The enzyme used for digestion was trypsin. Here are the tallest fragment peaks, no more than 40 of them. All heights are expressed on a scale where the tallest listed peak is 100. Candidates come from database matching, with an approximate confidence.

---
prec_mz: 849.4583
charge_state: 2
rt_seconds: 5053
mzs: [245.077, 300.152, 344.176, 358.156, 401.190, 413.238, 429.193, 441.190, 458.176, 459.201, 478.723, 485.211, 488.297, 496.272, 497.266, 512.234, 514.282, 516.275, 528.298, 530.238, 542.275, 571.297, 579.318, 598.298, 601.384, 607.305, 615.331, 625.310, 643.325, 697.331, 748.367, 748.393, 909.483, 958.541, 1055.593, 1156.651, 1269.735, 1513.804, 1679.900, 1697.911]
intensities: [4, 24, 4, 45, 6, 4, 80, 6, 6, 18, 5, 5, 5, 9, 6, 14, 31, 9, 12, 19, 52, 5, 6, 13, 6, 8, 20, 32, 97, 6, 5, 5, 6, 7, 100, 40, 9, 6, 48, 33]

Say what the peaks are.
488.297 is y4+, 601.384 is y5+, 958.541 is y8+, 1055.593 is y9+, 528.298 is y9++, 1156.651 is y10+, 1269.735 is y11+, 1513.804 is y13+, 300.152 is b3+, 429.193 is b4+, 542.275 is b5+, 643.325 is b6+, 748.393 is y13-H2O++, 625.310 is b6-H2O+, 514.282 is a5+, 615.331 is a6+, 1697.911 is precursor+, 245.077 is int DE, 358.156 is int LDE, 697.331 is int PDEIIE

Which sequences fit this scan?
{"ALDELTPDEIIEIVK": 0.99}

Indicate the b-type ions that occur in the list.
b3, b4, b5 and b6.

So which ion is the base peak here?
The peak at m/z 1055.593 is the ion y9+, which here means the last 9 residues (PDEIIEIVK), charge 1+.

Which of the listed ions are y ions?
y4, y5, y8, y9, y10, y11 and y13.

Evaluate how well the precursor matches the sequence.
m/z calculated: 849.4640. Resulting error: -6.7 ppm.